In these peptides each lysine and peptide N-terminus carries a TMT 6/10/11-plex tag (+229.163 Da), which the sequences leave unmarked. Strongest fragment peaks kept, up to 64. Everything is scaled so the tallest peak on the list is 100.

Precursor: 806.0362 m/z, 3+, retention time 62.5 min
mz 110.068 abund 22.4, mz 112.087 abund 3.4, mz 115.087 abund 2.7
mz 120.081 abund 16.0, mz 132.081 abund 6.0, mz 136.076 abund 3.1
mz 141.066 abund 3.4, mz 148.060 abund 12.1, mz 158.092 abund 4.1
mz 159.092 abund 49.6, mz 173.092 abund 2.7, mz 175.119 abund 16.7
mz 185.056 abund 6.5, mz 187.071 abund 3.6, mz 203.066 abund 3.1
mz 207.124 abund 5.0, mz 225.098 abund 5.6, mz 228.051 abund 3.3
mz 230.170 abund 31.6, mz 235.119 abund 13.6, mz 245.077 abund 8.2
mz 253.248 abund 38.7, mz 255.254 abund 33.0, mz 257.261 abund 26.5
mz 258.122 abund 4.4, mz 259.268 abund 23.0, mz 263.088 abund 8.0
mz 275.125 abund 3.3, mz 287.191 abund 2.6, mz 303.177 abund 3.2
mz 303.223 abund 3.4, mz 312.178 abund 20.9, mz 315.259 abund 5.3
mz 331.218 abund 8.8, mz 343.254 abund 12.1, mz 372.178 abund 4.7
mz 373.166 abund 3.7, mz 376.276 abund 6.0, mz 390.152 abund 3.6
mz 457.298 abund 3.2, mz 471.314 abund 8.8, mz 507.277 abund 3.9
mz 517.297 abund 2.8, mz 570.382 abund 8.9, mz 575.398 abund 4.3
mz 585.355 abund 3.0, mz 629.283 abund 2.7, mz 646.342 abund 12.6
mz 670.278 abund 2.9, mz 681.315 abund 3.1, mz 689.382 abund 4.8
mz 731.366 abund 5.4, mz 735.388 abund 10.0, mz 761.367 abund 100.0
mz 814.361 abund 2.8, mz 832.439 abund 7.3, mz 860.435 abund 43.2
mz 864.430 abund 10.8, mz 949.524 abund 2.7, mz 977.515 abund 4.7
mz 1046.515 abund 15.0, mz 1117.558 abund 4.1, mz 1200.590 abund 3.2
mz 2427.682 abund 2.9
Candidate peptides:
* TWEDVWATFPHHSSTAADE (0.90)
Chemical formula: C106[13C]4H151N26[15N]O35
Theoretical neutral mass: 2415.0970 Da
Precursor mass error: -4.2 ppm
Matched intensity: 52%
Bond coverage: 9 of 18
Observed mass: 2415.087 Da
Order not fixed by the main ion series: T8-A17
Annotation:
mz,ion
120.081,immonium F
148.060,y1
159.092,immonium W
173.092,internal-AT
187.071,internal-AD
207.124,internal-PH-CO
225.098,internal-HS
230.170,cleaved tag
235.119,internal-PH
245.077,y2-H2O
258.122,internal-WA
263.088,y2
275.125,internal-HH
303.223,a1
331.218,b1
372.178,internal-PHH
517.297,b2
646.342,b3
761.367,b4
832.439,a5
860.435,b5
1046.515,b6
1117.558,b7
1200.590,b8-H2O

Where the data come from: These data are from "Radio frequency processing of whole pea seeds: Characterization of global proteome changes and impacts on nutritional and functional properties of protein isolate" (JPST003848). The origin of the sample is Lathyrus oleraceus subsp. oleraceus. Experimental condition: material: seed protein isolate. The peptides result from digestion with trypsin. The data come from Q Exactive.